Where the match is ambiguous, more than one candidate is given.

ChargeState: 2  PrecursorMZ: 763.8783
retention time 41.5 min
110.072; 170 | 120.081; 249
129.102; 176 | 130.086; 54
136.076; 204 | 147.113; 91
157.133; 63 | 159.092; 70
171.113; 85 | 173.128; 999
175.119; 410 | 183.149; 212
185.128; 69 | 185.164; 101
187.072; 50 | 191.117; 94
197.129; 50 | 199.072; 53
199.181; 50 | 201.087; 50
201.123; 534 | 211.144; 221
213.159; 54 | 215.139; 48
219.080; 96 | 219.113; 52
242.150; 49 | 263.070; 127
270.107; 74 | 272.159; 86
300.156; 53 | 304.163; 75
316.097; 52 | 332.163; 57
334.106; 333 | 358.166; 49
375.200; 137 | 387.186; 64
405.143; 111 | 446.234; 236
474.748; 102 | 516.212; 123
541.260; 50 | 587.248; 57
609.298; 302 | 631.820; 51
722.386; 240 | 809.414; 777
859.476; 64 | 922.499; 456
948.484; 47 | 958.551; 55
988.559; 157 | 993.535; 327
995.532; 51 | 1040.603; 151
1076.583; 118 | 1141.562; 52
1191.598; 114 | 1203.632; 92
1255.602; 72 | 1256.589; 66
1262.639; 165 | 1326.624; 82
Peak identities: 136.076 (Imm-Y), 157.133 (int IA-CO), 173.128 (a2), 175.119 (y1), 185.128 (int IA), 187.072 (int AD), 201.087 (int AE), 201.123 (b2), 219.080 (int M(+15.99)A), 263.070 (int DM(+15.99)), 272.159 (b3), 300.156 (int IAD), 304.163 (y2), 332.163 (int M(+15.99)AL), 334.106 (int ADM(+15.99)), 358.166 (y3-NH3), 375.200 (y3), 387.186 (b4), 405.143 (int ADM(+15.99)A), 446.234 (y4), 516.212 (b5-H2O), 541.260 (b6-CH4SO), 587.248 (b6-H2O), 609.298 (y5), 722.386 (y6), 809.414 (y7), 922.499 (y8), 993.535 (y9), 1191.598 (y11-CH4SO), 1255.602 (y11), 1262.639 (y12-CH4SO), 1326.624 (y12)
Sequence: SIADM(+15.99)ALSLYAAER
Certainty: 99%
Mods: oxidation on M5 | Molecular formula: C65H107N17O23S | Theoretical neutral mass: 1525.7446 Da | Precursor mass error: -1.7 ppm | Matched intensity: 69% | Cleavages seen: 12 of 13 | Neutral mass: 1525.742 Da | Cleavage: one end was not made by the enzyme | Order not shown by the fragments: S1-I2

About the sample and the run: Protease used: trypsin. Instrument of acquisition: Q Exactive.